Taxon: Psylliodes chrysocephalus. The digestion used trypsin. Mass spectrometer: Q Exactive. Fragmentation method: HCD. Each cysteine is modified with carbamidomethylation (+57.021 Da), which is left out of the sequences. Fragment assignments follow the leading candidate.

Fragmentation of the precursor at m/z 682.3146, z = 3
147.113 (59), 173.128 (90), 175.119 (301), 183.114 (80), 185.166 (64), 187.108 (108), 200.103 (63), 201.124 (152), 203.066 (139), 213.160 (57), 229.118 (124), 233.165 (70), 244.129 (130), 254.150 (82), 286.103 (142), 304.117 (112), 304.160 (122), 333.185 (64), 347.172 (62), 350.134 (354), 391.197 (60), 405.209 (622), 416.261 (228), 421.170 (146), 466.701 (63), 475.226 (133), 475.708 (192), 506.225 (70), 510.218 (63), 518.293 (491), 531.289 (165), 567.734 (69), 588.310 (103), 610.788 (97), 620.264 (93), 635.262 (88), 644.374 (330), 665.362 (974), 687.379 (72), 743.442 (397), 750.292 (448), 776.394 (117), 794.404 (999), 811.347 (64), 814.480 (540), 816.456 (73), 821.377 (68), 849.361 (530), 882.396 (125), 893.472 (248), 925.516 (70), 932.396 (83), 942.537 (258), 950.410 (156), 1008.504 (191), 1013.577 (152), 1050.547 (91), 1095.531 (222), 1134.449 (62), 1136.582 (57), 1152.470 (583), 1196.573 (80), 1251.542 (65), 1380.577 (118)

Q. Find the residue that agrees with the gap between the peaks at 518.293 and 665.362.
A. For a gap of 147.069, the match is phenylalanine (F), with residue mass 147.068.

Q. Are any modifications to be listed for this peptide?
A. Modifications to report: none.

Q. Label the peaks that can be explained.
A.
  173.128 internal-VT-CO
  175.119 y1
  183.114 internal-VT-H2O
  201.124 internal-VT
  203.066 internal-SD
  229.118 internal-VE
  304.160 y2
  333.185 y5²⁺
  391.197 b3
  405.209 y3
  466.701 b8-H2O²⁺
  475.708 b8²⁺
  506.225 b4
  510.218 b9-H2O²⁺
  518.293 y4
  567.734 b10-H2O²⁺
  635.262 b5
  665.362 y5
  750.292 b6
  776.394 y6-H2O
  794.404 y6
  849.361 b7
  893.472 y7
  932.396 b8-H2O
  950.410 b8
  1008.504 y8
  1095.531 y9
  1134.449 b10-H2O
  1152.470 b10
  1196.573 y10
  1251.542 b11
  1380.577 b12

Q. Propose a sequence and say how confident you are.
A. KFDDEDVTSDVEFLTER
Reliability: confident, 99%
Next best: none close

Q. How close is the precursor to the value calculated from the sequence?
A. By calculation the m/z is 682.3164, which means an error of -2.6 ppm.

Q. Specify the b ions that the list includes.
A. b3, b4, b5, b6, b7, b8, b10, b11 and b12.

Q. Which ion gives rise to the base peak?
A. The ion at m/z 794.404 is y6, corresponding to the last 6 residues (EFLTER), charge 1+.

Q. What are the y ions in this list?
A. y1, y2, y3, y4, y5, y6, y7, y8, y9 and y10.